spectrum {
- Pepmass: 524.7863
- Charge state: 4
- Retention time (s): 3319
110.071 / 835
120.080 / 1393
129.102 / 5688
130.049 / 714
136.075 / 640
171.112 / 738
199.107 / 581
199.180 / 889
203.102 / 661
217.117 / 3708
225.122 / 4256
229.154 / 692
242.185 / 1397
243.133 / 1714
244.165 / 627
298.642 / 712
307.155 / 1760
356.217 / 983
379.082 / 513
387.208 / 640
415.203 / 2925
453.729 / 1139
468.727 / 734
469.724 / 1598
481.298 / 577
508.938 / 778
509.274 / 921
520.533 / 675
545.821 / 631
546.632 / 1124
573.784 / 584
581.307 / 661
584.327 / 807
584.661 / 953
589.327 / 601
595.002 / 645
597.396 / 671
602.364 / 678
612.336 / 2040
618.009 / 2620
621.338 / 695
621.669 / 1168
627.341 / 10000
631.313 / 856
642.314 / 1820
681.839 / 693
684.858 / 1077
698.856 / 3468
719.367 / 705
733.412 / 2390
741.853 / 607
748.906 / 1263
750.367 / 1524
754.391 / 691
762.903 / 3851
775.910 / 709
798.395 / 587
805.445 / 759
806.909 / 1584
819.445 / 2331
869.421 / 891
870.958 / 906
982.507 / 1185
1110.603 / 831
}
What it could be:
- [Acetyl]-SILKIHAREIFDSRGNPT	0.99
Modifications: acetylation on the N-terminus
Elemental formula: C92H150N28O28
Calculated mass: 2095.1174 Da
Precursor mass error: -0.6 ppm
Intensity explained: 47%
Protein match: Alpha-enolase (ENO1, P06733)
Residues: 2-19
Protein's organism: Homo sapiens
Fragment annotation:
  110.071 H immonium
  120.080 F immonium
  130.049 b1
  199.107 y2-H2O
  217.117 y2
  225.122 b2-H2O
  242.185 int LK
  243.133 b2
  307.155 y6-H2O^2
  356.217 b3
  415.203 int SRGN
  481.298 b8^2
  520.533 prec-NH3^4
  545.821 b9^2
  589.327 b15^3
  597.396 b5
  602.364 b10^2
  627.341 b16^3
  631.313 y6
  681.839 y12^2
  733.412 b12^2
  741.853 y13-NH3^2
  750.367 y13^2
  798.395 y14-NH3^2
  806.909 y14^2
  870.958 y15^2

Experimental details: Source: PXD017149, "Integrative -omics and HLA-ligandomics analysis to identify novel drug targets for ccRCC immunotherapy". The sample originates from Homo sapiens. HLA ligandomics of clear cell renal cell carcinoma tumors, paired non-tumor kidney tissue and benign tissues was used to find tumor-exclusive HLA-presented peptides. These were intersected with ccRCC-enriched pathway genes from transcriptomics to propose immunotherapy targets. Sample conditions: material: tumor tissue; clinical group: clear cell renal cell carcinoma; extract: HLA class II peptides (Tü39 and L243 immunoprecipitation). Data were acquired on peptides that had not been treated with a protease. Precursors were fragmented using HCD; instrument: LTQ Orbitrap.